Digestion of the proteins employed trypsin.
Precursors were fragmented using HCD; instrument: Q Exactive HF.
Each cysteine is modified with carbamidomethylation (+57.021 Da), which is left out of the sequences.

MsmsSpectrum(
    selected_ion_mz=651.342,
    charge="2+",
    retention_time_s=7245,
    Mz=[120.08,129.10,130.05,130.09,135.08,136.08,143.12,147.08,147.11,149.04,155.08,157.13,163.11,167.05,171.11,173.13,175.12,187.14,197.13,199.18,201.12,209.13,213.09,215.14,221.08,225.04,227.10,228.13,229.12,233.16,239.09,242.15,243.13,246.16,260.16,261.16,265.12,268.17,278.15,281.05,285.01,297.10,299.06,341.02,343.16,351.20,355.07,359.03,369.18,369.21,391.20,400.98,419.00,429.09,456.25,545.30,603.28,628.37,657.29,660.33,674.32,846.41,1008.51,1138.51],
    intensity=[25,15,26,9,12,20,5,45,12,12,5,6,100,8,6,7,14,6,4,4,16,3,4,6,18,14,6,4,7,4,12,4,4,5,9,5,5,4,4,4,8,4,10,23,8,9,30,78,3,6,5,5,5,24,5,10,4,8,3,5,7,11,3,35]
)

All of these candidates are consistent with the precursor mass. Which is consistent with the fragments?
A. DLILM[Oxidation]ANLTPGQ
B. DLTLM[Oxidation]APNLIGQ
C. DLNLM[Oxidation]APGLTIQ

Pick C, DLNLM[Oxidation]APGLTIQ. In terms of matched b and y ions, the counts are 2 for A, 2 for B and 8 for C.

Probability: 0.99
Assignments:
- 130.05: y1-NH3
- 147.08: y1
- 201.12: a2
- 229.12: b2
- 242.15: y2-H2O
- 243.13: y2-NH3
- 260.16: y2
- 343.16: b3
- 456.25: b4
- 603.28: b5
- 628.37: y6
- 657.29: b6-NH3
- 674.32: b6